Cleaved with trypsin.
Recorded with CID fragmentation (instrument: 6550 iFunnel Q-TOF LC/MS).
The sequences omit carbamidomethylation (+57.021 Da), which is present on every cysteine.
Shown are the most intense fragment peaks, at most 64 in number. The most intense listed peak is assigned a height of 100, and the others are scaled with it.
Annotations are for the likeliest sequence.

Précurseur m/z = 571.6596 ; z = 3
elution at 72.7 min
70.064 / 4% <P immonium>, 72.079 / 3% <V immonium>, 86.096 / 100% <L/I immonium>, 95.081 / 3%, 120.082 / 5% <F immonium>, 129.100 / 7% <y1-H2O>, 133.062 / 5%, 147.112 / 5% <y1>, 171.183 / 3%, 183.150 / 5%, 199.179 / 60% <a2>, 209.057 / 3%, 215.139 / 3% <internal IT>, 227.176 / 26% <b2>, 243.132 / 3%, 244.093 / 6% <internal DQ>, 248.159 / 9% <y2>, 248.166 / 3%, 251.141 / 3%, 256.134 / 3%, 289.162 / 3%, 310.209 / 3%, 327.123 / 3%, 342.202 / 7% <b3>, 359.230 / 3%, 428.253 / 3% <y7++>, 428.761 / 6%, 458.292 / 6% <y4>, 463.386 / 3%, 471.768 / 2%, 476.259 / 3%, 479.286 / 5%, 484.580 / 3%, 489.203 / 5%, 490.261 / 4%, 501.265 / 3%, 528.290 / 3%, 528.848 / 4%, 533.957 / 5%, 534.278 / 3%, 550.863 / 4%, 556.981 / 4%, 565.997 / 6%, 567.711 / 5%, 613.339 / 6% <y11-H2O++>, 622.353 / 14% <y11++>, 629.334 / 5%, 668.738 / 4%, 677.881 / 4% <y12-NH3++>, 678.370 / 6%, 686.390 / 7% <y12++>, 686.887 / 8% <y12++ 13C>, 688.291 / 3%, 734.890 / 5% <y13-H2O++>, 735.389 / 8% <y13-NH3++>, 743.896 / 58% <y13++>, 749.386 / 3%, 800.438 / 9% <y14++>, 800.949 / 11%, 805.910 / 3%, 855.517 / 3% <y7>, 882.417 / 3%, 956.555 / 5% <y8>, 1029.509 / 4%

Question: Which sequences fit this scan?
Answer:
- LLDQTSVTHLFPITK, secure

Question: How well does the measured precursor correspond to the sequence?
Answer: Against the calculated m/z of 571.6576, the error is +3.6 ppm.

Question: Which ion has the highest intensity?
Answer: It is L/I immonium at m/z 86.096: the immonium ion of leucine or isoleucine.